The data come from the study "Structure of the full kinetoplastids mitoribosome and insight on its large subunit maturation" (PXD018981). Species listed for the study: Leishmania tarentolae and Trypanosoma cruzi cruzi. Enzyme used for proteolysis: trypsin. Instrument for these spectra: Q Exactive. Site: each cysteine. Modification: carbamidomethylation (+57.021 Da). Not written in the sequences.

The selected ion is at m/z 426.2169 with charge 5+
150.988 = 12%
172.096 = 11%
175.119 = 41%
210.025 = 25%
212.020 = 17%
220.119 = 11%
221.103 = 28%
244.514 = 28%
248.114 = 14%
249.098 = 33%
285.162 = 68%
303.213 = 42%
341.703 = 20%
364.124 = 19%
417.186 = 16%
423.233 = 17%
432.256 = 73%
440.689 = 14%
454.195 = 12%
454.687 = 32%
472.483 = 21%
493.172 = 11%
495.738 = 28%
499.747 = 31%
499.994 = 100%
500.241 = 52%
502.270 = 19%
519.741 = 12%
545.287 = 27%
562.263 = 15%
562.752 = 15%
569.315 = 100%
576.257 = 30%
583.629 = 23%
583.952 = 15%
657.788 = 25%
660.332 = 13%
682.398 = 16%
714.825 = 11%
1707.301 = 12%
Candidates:
1. LQHDEMRQPFYIHEKR (confident)
Mods: none
Error: +0.1 ppm
Matched intensity: 38%
Bond coverage: 8 of 15
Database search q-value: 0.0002
Precursor neutral mass: 2126.048 Da
Residues the ladder does not order: L1-E5, M6-Q8, P9-F10
Assignments: [(175.12, "y1"), (303.21, "y2"), (432.26, "y3"), (569.32, "y4"), (285.16, "y4²⁺"), (682.40, "y5"), (341.70, "y5²⁺"), (423.23, "y6²⁺"), (502.27, "y11³⁺"), (519.74, "b8²⁺"), (714.83, "b11-NH3²⁺")]